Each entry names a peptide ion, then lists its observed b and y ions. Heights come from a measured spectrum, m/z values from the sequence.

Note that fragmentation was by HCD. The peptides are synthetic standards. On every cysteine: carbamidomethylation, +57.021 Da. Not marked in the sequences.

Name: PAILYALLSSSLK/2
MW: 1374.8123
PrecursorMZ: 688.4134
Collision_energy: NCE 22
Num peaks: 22
147.113 7 y1
169.097 43 b2
260.197 3 y2
282.181 67 b3
347.229 13 y3
395.265 57 b4
434.261 26 y4
521.293 41 y5
558.329 35 b5
604.368 3 y11++
629.366 28 b6
634.377 33 y6
742.450 28 b7
747.461 31 y7
818.498 61 y8
855.534 25 b8
942.566 16 b9
981.562 100 y9
1029.598 4 b10
1094.646 61 y10
1207.730 36 y11
1278.767 9 y12

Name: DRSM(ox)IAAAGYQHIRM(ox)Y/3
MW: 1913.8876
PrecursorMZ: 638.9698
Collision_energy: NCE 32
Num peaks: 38
182.081 22 y1
253.605 10 b4++
272.135 8 b2
310.147 12 b5++
329.117 6 y2
345.666 54 b6++
359.167 6 b3
368.184 54 y5++
381.184 40 b7++
416.703 20 b8++
432.213 8 y6++
445.213 18 b9++
485.218 64 y3
506.203 48 b4
513.745 14 y7++
526.745 6 b10++
542.256 28 y8++
577.774 18 y9++
598.302 70 y4
613.293 14 y10++
619.287 60 b5
648.811 8 y11++
659.304 32 b12++
690.324 50 b6
715.846 8 b13++
735.361 98 y5
761.361 74 b7
793.896 12 b14++
822.387 4 y14++
832.398 34 b8
863.419 46 y6
889.420 100 b9
1026.483 10 y7
1052.483 36 b10
1083.504 22 y8
1154.541 8 y9
1180.542 28 b11
1225.578 6 y10

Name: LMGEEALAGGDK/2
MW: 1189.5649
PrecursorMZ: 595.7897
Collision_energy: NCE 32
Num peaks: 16
147.113 5 y1
245.132 17 b2
262.140 3 y2
302.153 6 b3
319.161 5 y3
376.183 25 y4
431.196 2 b4
447.220 28 y5
539.248 3 y11++
560.304 15 y6
631.341 18 y7
760.384 20 y8
889.426 7 y9
929.440 1 b10
946.448 100 y10
1077.488 19 y11

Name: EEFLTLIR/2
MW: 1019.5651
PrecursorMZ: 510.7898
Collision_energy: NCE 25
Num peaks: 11
175.119 11 y1
259.092 21 b2
288.203 15 y2
308.213 3 y5++
381.747 8 y6++
401.287 32 y3
406.161 7 b3
502.335 100 y4
615.419 38 y5
762.487 42 y6
891.530 1 y7

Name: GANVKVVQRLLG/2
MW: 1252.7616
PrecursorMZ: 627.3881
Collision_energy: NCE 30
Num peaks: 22
129.066 7 b2
189.123 2 y2
243.109 80 b3
342.177 45 b4
456.803 37 y8++
458.309 13 y4
470.272 5 b5
476.788 21 b9++
506.337 19 y9++
533.330 25 b10++
563.359 22 y10++
569.341 33 b6
586.367 22 y5
589.872 42 b11++
598.877 9 y11++
668.409 7 b7
685.436 63 y6
784.504 100 y7
796.468 2 b8
912.599 79 y8
1011.667 9 y9
1125.710 2 y10

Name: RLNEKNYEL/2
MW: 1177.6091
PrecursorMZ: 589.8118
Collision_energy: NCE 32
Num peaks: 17
132.102 13 y1
261.145 9 y2
270.192 13 b2
321.190 5 b5++
378.212 43 b6++
384.235 29 b3
424.208 7 y3
459.743 55 b7++
513.278 100 b4
524.265 55 b8++
538.251 1 y4
641.373 100 b5
666.346 4 y5
755.416 74 b6
918.479 23 b7
1022.515 1 y8
1047.522 8 b8